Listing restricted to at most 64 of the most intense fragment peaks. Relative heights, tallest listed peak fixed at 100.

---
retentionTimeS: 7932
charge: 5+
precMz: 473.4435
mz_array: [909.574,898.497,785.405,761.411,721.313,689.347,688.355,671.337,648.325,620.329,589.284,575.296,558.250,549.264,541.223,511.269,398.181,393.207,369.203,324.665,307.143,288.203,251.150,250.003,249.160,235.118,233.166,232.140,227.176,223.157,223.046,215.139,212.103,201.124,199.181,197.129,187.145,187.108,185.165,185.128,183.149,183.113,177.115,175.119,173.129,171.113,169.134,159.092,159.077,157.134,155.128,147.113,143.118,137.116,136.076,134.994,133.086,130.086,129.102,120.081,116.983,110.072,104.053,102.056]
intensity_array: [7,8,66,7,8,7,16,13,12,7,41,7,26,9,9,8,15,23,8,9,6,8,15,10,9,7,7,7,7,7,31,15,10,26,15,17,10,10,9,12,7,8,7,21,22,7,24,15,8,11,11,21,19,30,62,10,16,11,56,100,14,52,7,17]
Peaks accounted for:
- 175.119: y1 +R
- 232.140: y2 +G
- 369.203: y3 +H
- 589.284: y5 +GY
- 688.355: y6 +V
- 785.405: y7 +P
- 393.207: y7^2
- 898.497: y8 +L
- 558.250: b5
- 671.337: b6 +L
- 541.223: b5-NH3
- 398.181: int(PNW)
- 511.269: int(PNWL)
- 648.325: int(PNWLH)
- 761.411: int(PNWLHL)
- 102.056: imm E
- 104.053: imm M
- 110.072: imm H
- 136.076: imm Y
- 159.092: imm W
Best candidate: DKENALM(ox)PNWLHLPVGYHGR, probability 90%
Mods: oxidation on M7
Formula: C106H159N31O29S
Intensity explained: 39%
Bonds covered: 9 of 19
Measured neutral mass: 2362.181 Da
Order taken from the database: D1-A5, M7-H12, G16-Y17

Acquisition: Organism: Homo sapiens. Sample details: material: breast tumour tissue (FFPE) spiked with super-SILAC mix. Protease: trypsin. How were the ions fragmented? By HCD.